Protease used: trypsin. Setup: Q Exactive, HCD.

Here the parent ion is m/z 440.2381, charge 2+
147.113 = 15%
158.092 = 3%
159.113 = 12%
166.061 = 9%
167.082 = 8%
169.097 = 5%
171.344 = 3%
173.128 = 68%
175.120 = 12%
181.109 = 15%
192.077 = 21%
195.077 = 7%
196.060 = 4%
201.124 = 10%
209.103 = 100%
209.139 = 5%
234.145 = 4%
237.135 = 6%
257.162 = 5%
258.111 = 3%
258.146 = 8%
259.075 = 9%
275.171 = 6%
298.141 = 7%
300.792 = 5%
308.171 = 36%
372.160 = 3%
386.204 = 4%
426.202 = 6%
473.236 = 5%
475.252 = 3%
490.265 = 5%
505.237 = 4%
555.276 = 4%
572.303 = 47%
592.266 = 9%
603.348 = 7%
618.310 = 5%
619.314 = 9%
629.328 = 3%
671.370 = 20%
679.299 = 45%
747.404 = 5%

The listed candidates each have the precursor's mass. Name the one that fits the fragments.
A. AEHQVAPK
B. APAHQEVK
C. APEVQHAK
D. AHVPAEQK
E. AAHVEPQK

D (AHVPAEQK).

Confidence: 0.99
Matched peaks: y1 147.113; y2 275.171; y4 475.252; y5 572.303; y6 671.370; b2 209.103; b3 308.171; y2-18 257.162; y2-17 258.146; y3-18 386.204; y5-17 555.276; a2 181.109; int(PA) 169.097; int(HV-28) 209.139; int(HV) 237.135; int(EQ) 258.111; int(PAE) 298.141